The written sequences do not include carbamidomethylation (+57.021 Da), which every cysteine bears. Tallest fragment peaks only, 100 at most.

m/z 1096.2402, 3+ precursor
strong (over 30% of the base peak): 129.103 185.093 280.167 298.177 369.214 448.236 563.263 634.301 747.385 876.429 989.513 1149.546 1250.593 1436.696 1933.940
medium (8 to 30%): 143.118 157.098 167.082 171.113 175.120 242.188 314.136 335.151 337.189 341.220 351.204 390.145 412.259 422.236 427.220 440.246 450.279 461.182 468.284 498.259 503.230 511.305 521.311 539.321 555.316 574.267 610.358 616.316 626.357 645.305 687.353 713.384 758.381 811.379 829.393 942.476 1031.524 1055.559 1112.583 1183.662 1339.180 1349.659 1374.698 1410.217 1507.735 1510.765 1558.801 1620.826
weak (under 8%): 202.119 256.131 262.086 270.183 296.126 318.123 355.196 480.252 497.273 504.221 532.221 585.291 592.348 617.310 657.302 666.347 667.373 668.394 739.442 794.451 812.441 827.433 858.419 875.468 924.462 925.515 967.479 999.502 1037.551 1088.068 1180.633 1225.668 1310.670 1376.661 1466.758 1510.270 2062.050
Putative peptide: VAPSLAAGCTAILKPSELASVTCLELADICR (secure)
Elemental formula: C140H240N38O46S3; Calculated mass: 3285.6771 Da; Mass error: +6.6 ppm; Cleavages seen: 25 of 30; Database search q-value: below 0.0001; Protein match: Aminoaldehyde dehydrogenase ALDH10A8, chloroplastic (ALDH10A8, Q9S795); Position in protein: 172-202; Protein's organism: Arabidopsis thaliana; Stretches of unproven order: V1-A2, C9-A11, P15-E17
Peak annotations:
175.120  y1
335.151  y2
448.236  y3
563.263  y4
634.301  y5
747.385  y6
876.429  y7
989.513  y8
1149.546  y9
1250.593  y10
1349.659  y11
1436.696  y12
1507.735  y13
1620.826  y14
1933.940  y17
967.479  y17++
2062.050  y18
1031.524  y18++
1088.068  y19++
1310.670  y23++
1339.180  y24++
1374.698  y25++
1410.217  y26++
1466.758  y27++
1510.270  y28++
1558.801  y29++
171.113  b2
355.196  b4
468.284  b5
539.321  b6
610.358  b7
999.502  b11
1112.583  b12
1225.668  b13
318.123  y2-NH3
858.419  y7-H2O
337.189  b4-H2O
521.311  b6-H2O
592.348  b7-H2O
143.118  a2
157.098  internal PS-CO
167.082  internal PS-H2O
185.093  internal PS
242.188  internal LK
256.131  internal APS
262.086  internal CT
280.167  internal PSL-H2O
296.126  internal PSE-H2O
298.177  internal PSL
314.136  internal PSE
369.214  internal APSL
390.145  internal AGCT
427.220  internal PSEL
497.273  internal PSLAAG
498.259  internal PSELA
585.291  internal PSELAS
1510.765  y28++ 13C

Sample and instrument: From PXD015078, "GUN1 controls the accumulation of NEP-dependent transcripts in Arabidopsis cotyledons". The sample was sourced from Arabidopsis thaliana. Experimental condition: strain: Col-0; genotype: wild type; material: seedlings (cotyledons); treatment: none (no lincomycin); time: 6 days after sowing; extract: soluble protein fraction. The protease used was trypsin. The peptides were measured on Q Exactive.